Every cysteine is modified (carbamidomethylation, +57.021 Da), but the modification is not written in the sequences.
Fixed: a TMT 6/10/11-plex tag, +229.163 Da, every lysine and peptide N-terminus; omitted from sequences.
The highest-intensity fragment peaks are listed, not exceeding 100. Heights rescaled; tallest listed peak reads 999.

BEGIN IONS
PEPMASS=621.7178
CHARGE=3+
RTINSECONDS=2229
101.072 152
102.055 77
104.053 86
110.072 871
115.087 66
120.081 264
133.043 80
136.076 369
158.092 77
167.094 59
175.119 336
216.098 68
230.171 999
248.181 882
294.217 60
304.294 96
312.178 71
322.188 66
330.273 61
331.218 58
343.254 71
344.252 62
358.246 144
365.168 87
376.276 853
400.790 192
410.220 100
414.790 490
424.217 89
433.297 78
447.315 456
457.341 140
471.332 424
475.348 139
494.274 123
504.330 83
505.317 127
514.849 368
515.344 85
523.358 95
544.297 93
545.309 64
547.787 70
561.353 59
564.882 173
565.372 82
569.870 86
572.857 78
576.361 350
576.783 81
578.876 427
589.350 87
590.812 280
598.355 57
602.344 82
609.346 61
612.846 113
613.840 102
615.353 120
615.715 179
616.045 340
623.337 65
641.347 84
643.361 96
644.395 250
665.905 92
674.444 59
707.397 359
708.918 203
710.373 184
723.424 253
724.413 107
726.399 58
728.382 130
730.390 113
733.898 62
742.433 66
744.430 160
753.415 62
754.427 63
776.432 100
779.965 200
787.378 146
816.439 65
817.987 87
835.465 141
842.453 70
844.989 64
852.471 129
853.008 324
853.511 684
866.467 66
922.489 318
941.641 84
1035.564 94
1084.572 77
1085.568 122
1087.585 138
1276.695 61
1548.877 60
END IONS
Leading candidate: KQLLSQMEAK, probability 0.99
Chemical formula: C74[13C]12H150N17[15N]3O22S; Theoretical neutral mass: 1862.1268 Da; Error: +2.6 ppm; Intensity explained: 41%; Backbone bonds with an ion: 9 of 9; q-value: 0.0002; From protein: Golgin subfamily A member 4 (Golga4, Q5U4E6); Protein positions: 1686-1695; Measured neutral mass: 1862.132 Da; Order not fixed by the main ion series: none
Ions assigned: 101.07 (Imm-Q), 102.06 (Imm-E), 104.05 (Imm-M), 230.17 (tag ion), 294.22 (b1²⁺), 358.25 (b2²⁺), 376.28 (y1), 414.79 (b3²⁺), 447.32 (y2), 471.33 (b4²⁺), 514.85 (b5²⁺), 569.87 (b6-H2O²⁺), 576.36 (y3), 578.88 (b6²⁺), 615.72 (parent-H2O³⁺), 616.05 (parent-NH3³⁺), 644.40 (b7²⁺), 707.40 (y4), 708.92 (b8²⁺), 744.43 (b9²⁺), 835.47 (y5), 922.49 (y6), 941.64 (b4), 1035.56 (y7), 1276.70 (y9)

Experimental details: Origin (species): Rattus norvegicus. The sample: material: adenohypophysis; multiplexed conditions: negative control and GnRH (gonadorelin) treated. The protein sample was treated with trypsin for digestion. Instrument: Q Exactive HF, HCD.